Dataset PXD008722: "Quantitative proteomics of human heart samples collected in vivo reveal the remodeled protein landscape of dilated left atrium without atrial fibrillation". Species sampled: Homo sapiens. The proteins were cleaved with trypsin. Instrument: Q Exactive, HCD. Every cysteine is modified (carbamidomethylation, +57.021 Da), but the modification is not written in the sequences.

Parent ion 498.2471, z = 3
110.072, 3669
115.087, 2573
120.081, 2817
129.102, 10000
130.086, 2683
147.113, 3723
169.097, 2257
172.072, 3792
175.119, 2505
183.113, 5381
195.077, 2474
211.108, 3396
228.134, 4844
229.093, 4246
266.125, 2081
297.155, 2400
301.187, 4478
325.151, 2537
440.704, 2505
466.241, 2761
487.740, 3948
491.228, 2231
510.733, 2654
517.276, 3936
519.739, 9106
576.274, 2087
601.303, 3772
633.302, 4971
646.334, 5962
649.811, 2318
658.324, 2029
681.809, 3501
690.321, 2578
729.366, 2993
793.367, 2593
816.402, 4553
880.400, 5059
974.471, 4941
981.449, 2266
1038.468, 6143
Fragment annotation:
- y1 +K, 147.113
- y3 +GP, 301.187
- y6 +GCK, 646.334
- y7 +M(+15.99), 793.367
- y8 +S, 880.400
- y8^2, 440.704
- y9 +T, 981.449
- y9^2, 491.228
- y10 +G, 1038.468
- y10^2, 519.739
- y13^2 +GGL, 633.302
- y14^2 +N, 690.321
- b2 +LN, 228.134
- y1-H2O, 129.102
- y1-NH3, 130.086
- y7-CH4SO, 729.366
- y8-CH4SO, 816.402
- y10-CH4SO, 974.471
- y10-CH4SO^2, 487.740
- y10-H2O^2, 510.733
- y13-CH4SO^2, 601.303
- y14-CH4SO^2, 658.324
- y14-NH3^2, 681.809
- b2-NH3, 211.108
- b4-NH3, 325.151
- NG internal, 172.072
- NGG internal, 229.093
Best match: LNGGLGTSM(+15.99)GCKGPK
Estimated probability: 99%
Mods: oxidation on M9
Chemical formula: C60H105N19O21S2
Calculated mass: 1491.7174 Da
Error: +1.4 ppm
Explained intensity: 75%
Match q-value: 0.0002
Species: Homo sapiens
Order not fixed by the main ion series: G3-L5, G10-K12, G13-P14